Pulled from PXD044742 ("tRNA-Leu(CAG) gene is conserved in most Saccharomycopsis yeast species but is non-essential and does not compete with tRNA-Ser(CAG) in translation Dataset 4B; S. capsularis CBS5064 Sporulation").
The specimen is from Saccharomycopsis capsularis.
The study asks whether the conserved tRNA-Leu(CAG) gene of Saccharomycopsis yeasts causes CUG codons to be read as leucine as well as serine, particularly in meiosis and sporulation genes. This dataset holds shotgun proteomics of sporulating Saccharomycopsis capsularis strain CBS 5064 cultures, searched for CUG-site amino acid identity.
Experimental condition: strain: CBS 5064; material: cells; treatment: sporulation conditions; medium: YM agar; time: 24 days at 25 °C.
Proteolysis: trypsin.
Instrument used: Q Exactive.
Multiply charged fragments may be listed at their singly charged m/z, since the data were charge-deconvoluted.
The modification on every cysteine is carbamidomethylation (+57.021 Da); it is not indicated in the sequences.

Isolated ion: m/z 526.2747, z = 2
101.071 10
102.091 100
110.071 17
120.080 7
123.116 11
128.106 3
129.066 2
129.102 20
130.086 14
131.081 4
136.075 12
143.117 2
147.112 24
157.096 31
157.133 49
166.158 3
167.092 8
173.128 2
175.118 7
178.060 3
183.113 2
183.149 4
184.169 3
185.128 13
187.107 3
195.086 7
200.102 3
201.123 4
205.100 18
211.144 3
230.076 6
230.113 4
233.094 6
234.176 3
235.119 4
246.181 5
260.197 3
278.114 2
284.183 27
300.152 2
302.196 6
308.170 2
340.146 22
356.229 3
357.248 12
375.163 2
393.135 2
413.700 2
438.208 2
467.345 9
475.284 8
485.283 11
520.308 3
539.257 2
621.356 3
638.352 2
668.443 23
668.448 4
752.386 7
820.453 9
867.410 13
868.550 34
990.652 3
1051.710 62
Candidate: ALDNYTQVK
Match confidence: 0.99
Formula: C46H74N12O16 | Mass error: +0.3 ppm | Matched intensity: 27% | Cleavages seen: 6 of 8 | Peptide ends: one end was not made by the enzyme
Interpreted peaks:
101.071 10 imm. Q
102.091 100 unknown
110.071 17 unknown
120.080 7 unknown
123.116 11 unknown
128.106 3 unknown
129.066 2 unknown
129.102 20 y1-H2O
130.086 14 y1-NH3
131.081 4 unknown
136.075 12 imm. Y
143.117 2 unknown
147.112 24 y1
157.096 31 unknown
157.133 49 a2
166.158 3 unknown
167.092 8 unknown
173.128 2 unknown
175.118 7 unknown
178.060 3 unknown
183.113 2 unknown
183.149 4 unknown
184.169 3 unknown
185.128 13 b2
187.107 3 unknown
195.086 7 unknown
200.102 3 unknown
201.123 4 unknown
205.100 18 unknown
211.144 3 unknown
230.076 6 unknown
230.113 4 unknown
233.094 6 unknown
234.176 3 unknown
235.119 4 unknown
246.181 5 y2
260.197 3 unknown
278.114 2 unknown
284.183 27 unknown
300.152 2 b3
302.196 6 unknown
308.170 2 unknown
340.146 22 unknown
356.229 3 y3-H2O
357.248 12 unknown
375.163 2 unknown
393.135 2 int(DNY)
413.700 2 unknown
438.208 2 unknown
467.345 9 unknown
475.284 8 y4
485.283 11 unknown
520.308 3 unknown
539.257 2 unknown
621.356 3 unknown
638.352 2 y5
668.443 23 unknown
668.448 4 unknown
752.386 7 y6
820.453 9 unknown
867.410 13 y7
868.550 34 unknown
990.652 3 unknown
1051.710 62 unknown